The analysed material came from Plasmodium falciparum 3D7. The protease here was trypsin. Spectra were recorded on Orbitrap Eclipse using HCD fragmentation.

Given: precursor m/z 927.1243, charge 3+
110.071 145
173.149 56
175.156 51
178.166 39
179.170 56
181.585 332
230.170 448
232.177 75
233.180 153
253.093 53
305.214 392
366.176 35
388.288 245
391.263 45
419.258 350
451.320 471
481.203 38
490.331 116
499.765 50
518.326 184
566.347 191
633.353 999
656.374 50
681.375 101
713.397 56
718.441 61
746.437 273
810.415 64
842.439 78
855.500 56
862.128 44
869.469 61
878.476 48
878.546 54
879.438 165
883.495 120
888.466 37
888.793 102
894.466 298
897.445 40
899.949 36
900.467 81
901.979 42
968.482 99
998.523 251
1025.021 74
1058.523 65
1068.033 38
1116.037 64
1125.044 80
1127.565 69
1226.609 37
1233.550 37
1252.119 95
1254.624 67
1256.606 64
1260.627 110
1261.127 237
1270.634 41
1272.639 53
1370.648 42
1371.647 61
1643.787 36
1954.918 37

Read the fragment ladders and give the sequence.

With a charge of 3+, the precursor at m/z 927.1243 amounts to 2778.351 Da as a neutral molecule.

y series, C-terminal residue first, counted from water plus a proton (19.018):
y1 451.320: +432.302 = K(+304.21)
y2 566.347: +115.027 = D
y3 681.375: +115.028 = D
y4 810.415: +129.040 = E
Step from the final y ion to the whole peptide (MH+): 1968.94 = a gap of unknown composition

Start at 1.007 (a proton) and follow the b series from the N-terminus:
b1 419.258: +418.251 = N with the terminal +304.21
b2 518.326: +99.068 = V
b3 633.353: +115.027 = D
b4 746.437: +113.084 = L/I
b5 883.495: +137.058 = H
b6 998.523: +115.028 = D
b7 1127.565: +129.042 = E
b8 1256.606: +129.041 = E
b9 1370.648: +114.042 = N

b 1370.648 plus y 810.415 differs from the neutral mass plus two protons by 599.30 = a gap of unknown composition

Sequence with mass gaps: [+304.2071]-NVDLHDEEN(599.30 Da)EDDK[+304.2071]. Mass does not tell L from I, so L stands for either.

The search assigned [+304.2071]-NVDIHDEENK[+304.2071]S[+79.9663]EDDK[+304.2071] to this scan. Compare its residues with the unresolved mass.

599.30 Da is K[+304.2071]S[+79.9663], whose residues add up to 599.300.
Total: 2778.353 Da calculated, 2778.351 Da from the precursor.

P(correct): 0.99
Assigned peaks:
451.320  y1+
566.347  y2+
681.375  y3+
810.415  y4+
419.258  b1+
518.326  b2+
633.353  b3+
746.437  b4+
883.495  b5+
998.523  b6+
499.765  b6++
1127.565  b7+
1256.606  b8+
1370.648  b9+
901.979  b10++
879.438  y5-H3PO4+
656.374  y6-H3PO4++
713.397  y7-H3PO4++
842.439  y9-H3PO4++
899.949  y10-H3PO4++
968.482  y11-H3PO4++
1025.021  y12-H3PO4++
1058.523  b13-H3PO4++
1116.037  b14-H3PO4++
391.263  a1+
490.331  a2+
718.441  a4+
855.500  a5+
894.466  p-H3PO4+++
253.093  internal HD
366.176  internal DIH
481.203  internal DIHD
110.071  imm H
305.214  cleaved tag
1371.647  b9+ 13C